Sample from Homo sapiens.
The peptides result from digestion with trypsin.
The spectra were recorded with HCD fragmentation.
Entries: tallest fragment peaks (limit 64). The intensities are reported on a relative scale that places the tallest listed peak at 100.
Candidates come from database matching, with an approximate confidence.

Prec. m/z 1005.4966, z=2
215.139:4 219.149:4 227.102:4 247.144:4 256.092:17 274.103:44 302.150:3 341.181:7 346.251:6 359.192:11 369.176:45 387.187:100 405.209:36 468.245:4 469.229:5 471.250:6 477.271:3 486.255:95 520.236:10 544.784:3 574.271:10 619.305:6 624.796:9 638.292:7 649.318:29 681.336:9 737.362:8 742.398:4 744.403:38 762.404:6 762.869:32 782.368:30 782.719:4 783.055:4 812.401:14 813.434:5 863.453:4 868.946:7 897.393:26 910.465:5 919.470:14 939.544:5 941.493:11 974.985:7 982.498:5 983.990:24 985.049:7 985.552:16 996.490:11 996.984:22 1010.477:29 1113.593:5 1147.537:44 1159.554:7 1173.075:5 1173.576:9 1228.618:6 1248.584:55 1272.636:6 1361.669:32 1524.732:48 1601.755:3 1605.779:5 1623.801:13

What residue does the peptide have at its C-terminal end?
Arginine (R).

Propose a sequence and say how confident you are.
[Carbamyl]-ETLVYLTHLDYVDTER
Estimated confidence: confident, 99%

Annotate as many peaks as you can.
  215.139 internal-TL
  256.092 b2-H2O
  274.103 b2
  359.192 a3
  369.176 b3-H2O
  387.187 b3
  405.209 y3
  468.245 b4-H2O
  477.271 internal-TLVY
  486.255 b4
  520.236 y4
  574.271 y9++
  619.305 y5
  624.796 y10++
  649.318 b5
  681.336 y11++
  762.404 b6
  762.869 y12++
  782.368 y6
  812.401 y13++
  863.453 b7
  868.946 y14++
  897.393 y7
  910.465 y15-H2O++
  919.470 y15++
  982.498 b8-H2O
  996.490 prec-H2O++
  996.984 prec-NH3++
  1010.477 y8
  1113.593 b9
  1147.537 y9
  1228.618 b10
  1248.584 y10
  1361.669 y11
  1524.732 y12
  1605.779 b13
  1623.801 y13

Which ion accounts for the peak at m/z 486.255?
The m/z 486.255 peak is b4, meaning the first 4 residues (ETLV), charge 1+.